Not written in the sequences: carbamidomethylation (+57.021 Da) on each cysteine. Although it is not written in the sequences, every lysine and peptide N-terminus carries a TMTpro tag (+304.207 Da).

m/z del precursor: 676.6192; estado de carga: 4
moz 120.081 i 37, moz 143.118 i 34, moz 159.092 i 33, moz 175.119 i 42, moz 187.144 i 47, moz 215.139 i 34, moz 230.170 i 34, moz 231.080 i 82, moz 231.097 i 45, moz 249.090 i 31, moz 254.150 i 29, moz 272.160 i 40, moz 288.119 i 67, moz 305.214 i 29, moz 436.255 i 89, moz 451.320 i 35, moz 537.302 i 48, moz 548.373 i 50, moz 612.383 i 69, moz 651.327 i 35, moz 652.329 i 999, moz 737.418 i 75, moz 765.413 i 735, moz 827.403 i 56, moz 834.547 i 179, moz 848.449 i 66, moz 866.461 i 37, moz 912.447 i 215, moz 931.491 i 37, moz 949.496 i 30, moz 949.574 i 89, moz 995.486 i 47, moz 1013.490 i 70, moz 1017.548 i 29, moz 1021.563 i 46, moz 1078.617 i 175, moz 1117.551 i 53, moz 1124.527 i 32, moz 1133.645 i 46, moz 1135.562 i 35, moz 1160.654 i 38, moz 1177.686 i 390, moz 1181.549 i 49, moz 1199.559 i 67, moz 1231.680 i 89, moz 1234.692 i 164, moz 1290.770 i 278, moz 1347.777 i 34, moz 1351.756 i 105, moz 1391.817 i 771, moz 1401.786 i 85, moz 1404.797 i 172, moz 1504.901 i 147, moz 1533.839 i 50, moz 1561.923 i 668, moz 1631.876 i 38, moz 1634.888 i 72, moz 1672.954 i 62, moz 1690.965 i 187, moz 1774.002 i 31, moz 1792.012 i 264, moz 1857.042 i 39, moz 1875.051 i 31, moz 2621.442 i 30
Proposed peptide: MTDIM[Oxidation]TEGITIVEDINKR (99%)
Modifications: oxidation on M5
Elemental formula: C103[13C]14H201N25[15N]4O38S2
Bond coverage: 15 of 17
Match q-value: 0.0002
From protein: Syntaxin-binding protein 1 (Stxbp1, P61765)
Protein positions: 47-64
Organism: Rattus norvegicus
Measured neutral mass: 2702.448 Da
Annotated peaks:
y1	175.119
y4	834.547
y5	949.574
y6	1078.617
y7	1177.686
y8	1290.770
y9	1391.817
y10	1504.901
y11	1561.923
y12	1690.965
y13	1792.012
b1	436.255
b2	537.302
b3	652.329
b4	765.413
b5	912.447
b6	1013.490
b8	1199.559
y7-NH3	1160.654
y12-H2O	1672.954
y13-H2O	1774.002
y14-CH4SO	1875.051
b5-CH4SO	848.449
b6-CH4SO	949.496
b6-H2O	995.486
b7-H2O	1124.527
b8-CH4SO	1135.562
b8-H2O	1181.549
a4	737.418
internal-IT-CO	187.144
internal-IT	215.139
internal-M[Oxidation]T-H2O	231.080
internal-TE	231.097
internal-M[Oxidation]T	249.090
internal-GIT-H2O	254.150
internal-GIT	272.160
internal-TEG	288.119
whole tag	305.214

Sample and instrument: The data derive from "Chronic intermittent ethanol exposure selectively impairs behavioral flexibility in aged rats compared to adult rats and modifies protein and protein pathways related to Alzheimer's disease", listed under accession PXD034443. The sample was sourced from Rattus norvegicus. Protease used: trypsin. For these measurements the instrument was Q Exactive HF.